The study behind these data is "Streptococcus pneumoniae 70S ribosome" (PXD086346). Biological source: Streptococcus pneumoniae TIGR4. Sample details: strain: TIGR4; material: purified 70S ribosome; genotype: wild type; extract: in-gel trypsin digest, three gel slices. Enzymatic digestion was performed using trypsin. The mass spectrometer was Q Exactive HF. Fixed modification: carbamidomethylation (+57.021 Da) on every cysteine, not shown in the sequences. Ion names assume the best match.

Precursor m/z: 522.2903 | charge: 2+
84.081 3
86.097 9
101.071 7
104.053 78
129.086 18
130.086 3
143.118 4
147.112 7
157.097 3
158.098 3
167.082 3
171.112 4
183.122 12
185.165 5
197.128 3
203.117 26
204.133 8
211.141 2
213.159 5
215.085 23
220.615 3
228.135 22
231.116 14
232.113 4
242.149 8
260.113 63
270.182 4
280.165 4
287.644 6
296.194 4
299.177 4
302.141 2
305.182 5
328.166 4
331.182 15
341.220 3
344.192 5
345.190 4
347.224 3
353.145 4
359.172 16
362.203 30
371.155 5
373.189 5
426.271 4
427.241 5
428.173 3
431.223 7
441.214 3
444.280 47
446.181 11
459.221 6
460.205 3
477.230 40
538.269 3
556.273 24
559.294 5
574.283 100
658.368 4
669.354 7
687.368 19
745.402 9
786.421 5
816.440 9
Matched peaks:
mz,ion
84.081,Imm-K-NH3
86.097,Imm-L/I
101.071,a2
130.086,y1-NH3
147.112,y1
228.135,b3
299.177,b4
347.224,y3
426.271,y4-H2O
444.280,y4
658.368,y6
745.402,y7
816.440,y8
Possible peptides:
- AGVASVDPSIK (99%)
Modifications: none
Precursor error: +0.2 ppm
Intensity explained: 17%
Cleavages seen: 6 of 10
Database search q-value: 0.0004
From protein: Lipoprotein (SP_0845, A0A0H2UPF3)
Protein positions: 185-195
Species: Streptococcus pneumoniae
Observed mass: 1042.566 Da
Stretches of unproven order: A1-V3, V6-D7, S9-I10